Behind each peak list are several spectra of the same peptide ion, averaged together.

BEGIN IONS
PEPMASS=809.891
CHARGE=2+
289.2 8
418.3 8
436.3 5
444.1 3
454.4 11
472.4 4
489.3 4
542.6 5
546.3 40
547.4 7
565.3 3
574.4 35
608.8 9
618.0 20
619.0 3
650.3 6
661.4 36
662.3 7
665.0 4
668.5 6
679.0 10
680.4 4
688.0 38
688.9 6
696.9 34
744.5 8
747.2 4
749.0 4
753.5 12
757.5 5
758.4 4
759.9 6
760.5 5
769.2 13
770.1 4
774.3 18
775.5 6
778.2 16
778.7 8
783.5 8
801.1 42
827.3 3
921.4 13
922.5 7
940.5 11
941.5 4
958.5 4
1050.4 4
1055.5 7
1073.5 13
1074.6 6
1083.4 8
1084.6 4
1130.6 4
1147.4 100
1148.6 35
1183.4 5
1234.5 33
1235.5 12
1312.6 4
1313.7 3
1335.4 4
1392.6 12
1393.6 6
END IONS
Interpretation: ILGTSPEM[+15.9949]IDGAENR, 0.99
Elemental formula: C66H111N19O26S
Theoretical neutral mass: 1617.7668 Da
Source protein: Multifunctional protein ura1 (ura1, Q09794)
Species: Schizosaccharomyces pombe
Residues whose order the peaks leave open: G3-T4, N14-R15
Identified fragments: y2 289.2, y3 418.3, b5-H2O 454.4, b5 472.4, y4 489.3, y5 546.3, y5 13C 547.4, y10 2+ 574.4, y11-H2O 2+ 608.8, y11 2+ 618.0, y6 661.4, y6 13C 662.3, b7-H2O 680.4, y13-H2O 2+ 688.0, y13 2+ 696.9, y14-H2O 2+ 744.5, y14 2+ 753.5, y7 774.3, precursor-H2O 2+ 801.1, b8-H2O 827.3, y8 921.4, y8 13C 922.5, b9-H2O 940.5, b9-H2O 13C 941.5, b9 958.5, y9 1050.4, b10-H2O 1055.5, b10 1073.5, b10 13C 1074.6, b11 1130.6, y10 1147.4, y10 13C 1148.6, y11 1234.5, y11 13C 1235.5, b13-H2O 1312.6, b13-H2O 13C 1313.7, y13 1392.6, y13 13C 1393.6

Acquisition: This sample is of Schizosaccharomyces pombe origin. Spectra were acquired by CID fragmentation. MS2 resolution: low (0.5 m/z tolerance).